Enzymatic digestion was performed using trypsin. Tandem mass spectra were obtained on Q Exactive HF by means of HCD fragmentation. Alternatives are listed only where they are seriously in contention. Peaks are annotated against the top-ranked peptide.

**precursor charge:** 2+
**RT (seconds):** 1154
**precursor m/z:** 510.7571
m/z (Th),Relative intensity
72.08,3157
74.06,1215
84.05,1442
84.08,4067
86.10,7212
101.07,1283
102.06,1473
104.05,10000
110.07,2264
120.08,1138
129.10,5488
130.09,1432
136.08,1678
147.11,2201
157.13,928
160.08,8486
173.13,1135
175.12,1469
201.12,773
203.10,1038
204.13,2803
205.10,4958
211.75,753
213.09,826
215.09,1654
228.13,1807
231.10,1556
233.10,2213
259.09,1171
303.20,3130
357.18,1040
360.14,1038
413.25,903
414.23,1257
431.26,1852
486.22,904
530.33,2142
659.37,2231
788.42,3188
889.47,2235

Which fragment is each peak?
147.11 [y1 +K] | 204.13 [y2 +G] | 303.20 [y3 +V] | 431.26 [y4 +Q] | 530.33 [y5 +V] | 659.37 [y6 +E] | 788.42 [y7 +E] | 889.47 [y8 +T] | 233.10 [b2 +MT] | 129.10 [y1-H2O] | 130.09 [y1-NH3] | 413.25 [y4-H2O] | 414.23 [y4-NH3] | 215.09 [b2-H2O] | 205.10 [a2] | 203.10 [int. TE-CO] | 213.09 [int. TE-H2O] | 228.13 [int. VQ] | 231.10 [int. TE] | 259.09 [int. EE] | 357.18 [int. EVQ] | 360.14 [int. TEE] | 486.22 [int. EEVQ] | 72.08 [imm(V)] | 74.06 [imm(T)] | 84.05 [imm(E-H2O)] | 84.08 [imm(K-NH3)] | 101.07 [imm(Q)] | 102.06 [imm(E)] | 104.05 [imm(M)]

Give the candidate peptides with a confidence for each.
MTEEVQVGK
Probability: 0.99